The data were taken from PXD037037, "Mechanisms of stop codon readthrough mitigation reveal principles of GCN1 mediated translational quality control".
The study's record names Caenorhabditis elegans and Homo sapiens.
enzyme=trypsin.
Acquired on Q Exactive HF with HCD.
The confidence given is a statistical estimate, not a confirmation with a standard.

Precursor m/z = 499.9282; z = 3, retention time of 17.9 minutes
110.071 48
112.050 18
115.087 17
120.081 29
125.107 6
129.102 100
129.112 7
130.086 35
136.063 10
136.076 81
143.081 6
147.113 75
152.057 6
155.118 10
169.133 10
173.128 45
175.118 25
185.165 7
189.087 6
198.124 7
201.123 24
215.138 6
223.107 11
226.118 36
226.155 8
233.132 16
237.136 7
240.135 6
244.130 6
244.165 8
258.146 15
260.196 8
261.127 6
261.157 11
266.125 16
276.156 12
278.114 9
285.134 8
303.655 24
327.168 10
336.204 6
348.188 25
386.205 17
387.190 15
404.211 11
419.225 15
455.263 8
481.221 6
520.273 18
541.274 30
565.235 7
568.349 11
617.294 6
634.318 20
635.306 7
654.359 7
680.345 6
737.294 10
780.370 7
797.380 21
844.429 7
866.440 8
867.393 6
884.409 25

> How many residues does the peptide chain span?
12 amino acid residues.

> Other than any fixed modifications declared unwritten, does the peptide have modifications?
Yes, the peptide carries oxidation on M6.

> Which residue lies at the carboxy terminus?
That is lysine (K).

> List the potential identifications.
KPQTLM(+15.99)ELHQEK [high]

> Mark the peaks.
110.071 Imm-H, 129.102 y1-H2O, 130.086 y1-NH3, 147.113 y1, 226.155 b2, 258.146 y2-H2O, 276.156 y2, 327.168 internal PQT, 336.204 b3-H2O, 386.205 y3-H2O, 387.190 y3-NH3, 404.211 y3, 455.263 b4, 541.274 y4, 568.349 b5, 654.359 y5, 844.429 b7, 866.440 y7-CH4SO

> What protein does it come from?
Pre-mRNA-splicing factor SLU7 (SLU7, O95391, Homo sapiens), residues 482 to 493.

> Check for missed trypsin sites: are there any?
Count: 0.

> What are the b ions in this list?
b2, b4, b5 and b7.

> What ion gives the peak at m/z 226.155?
That peak, m/z 226.155, is b2: the first 2 residues (KP), charge 1+.